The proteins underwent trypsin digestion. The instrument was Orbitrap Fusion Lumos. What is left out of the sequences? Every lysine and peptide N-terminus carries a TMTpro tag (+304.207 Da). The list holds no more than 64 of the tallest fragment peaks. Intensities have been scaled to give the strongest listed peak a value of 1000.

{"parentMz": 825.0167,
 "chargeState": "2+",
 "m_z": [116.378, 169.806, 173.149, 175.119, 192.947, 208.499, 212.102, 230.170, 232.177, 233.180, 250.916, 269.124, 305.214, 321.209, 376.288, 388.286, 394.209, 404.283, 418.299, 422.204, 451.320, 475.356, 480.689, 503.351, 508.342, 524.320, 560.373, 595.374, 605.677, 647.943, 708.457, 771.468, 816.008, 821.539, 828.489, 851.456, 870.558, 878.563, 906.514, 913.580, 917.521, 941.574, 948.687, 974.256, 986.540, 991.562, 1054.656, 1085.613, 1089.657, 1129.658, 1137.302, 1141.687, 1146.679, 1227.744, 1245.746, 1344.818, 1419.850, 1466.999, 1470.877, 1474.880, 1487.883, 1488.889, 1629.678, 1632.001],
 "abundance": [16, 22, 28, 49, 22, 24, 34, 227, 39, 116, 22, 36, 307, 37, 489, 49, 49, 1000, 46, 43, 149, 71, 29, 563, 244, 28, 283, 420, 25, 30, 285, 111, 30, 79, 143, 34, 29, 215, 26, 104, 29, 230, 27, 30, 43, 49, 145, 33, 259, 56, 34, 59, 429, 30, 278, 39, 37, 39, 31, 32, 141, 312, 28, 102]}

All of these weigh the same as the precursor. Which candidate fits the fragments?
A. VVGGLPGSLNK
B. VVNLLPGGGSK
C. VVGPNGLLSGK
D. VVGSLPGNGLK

C

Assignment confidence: 99%
Peak assignments: 451.320 (y1), 508.342 (y2), 595.374 (y3), 708.457 (y4), 821.539 (y5), 878.563 (y6), 1089.657 (y8), 1146.679 (y9), 1245.746 (y10), 404.283 (b1), 503.351 (b2), 560.373 (b3), 771.468 (b5), 828.489 (b6), 941.574 (b7), 1054.656 (b8), 1141.687 (b9), 1129.658 (y9-NH3), 1227.744 (y10-H2O), 376.288 (a1), 475.356 (a2), 913.580 (a7), 816.008 (precursor-H2O++), 212.102 (internal PN), 269.124 (internal GPN), 305.214 (intact tag)